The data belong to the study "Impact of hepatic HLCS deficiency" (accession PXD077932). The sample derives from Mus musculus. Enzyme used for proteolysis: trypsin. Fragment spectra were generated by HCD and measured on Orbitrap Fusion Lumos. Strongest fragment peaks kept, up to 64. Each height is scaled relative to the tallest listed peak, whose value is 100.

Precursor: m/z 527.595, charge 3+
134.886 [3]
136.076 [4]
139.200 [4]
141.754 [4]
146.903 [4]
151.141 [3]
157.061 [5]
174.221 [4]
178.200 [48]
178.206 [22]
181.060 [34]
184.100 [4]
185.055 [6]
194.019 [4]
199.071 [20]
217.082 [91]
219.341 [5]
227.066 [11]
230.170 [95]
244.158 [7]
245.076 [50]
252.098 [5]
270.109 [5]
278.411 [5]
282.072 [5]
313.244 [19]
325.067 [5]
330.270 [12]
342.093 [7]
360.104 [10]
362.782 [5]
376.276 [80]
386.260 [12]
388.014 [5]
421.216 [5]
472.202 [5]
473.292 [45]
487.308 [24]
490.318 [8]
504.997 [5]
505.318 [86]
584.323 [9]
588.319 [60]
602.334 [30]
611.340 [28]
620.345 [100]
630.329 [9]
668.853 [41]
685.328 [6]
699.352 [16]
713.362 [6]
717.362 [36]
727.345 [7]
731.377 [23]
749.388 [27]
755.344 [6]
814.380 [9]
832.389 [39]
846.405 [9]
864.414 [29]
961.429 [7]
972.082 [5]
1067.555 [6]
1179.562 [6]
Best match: DEDK[TMT6plex]DEDEK[TMT6plex], 0.99
Mods: a TMT 6/10/11-plex tag on K4 and a TMT 6/10/11-plex tag on K9; Elemental formula: C59[13C]8H107N13[15N]2O28; Calculated monoisotopic mass: 1579.7619 Da; Intensity explained: 74%; Residues whose order the peaks leave open: D1-E2
Assigned peaks: 376.276 is y1 | 505.318 is y2 | 620.345 is y3 | 749.388 is y4 | 864.414 is y5 | 611.340 is y6^2+ | 668.853 is y7^2+ | 245.076 is b2 | 360.104 is b3 | 717.362 is b4 | 832.389 is b5 | 961.429 is b6 | 487.308 is y2-H2O | 244.158 is y2-H2O^2+ | 602.334 is y3-H2O | 731.377 is y4-H2O | 846.405 is y5-H2O | 227.066 is b2-H2O | 342.093 is b3-H2O | 699.352 is b4-H2O | 814.380 is b5-H2O | 217.082 is a2 | 473.292 is internal-DK[TMT6plex] | 588.319 is internal-DK[TMT6plex]D | 230.170 is tag ion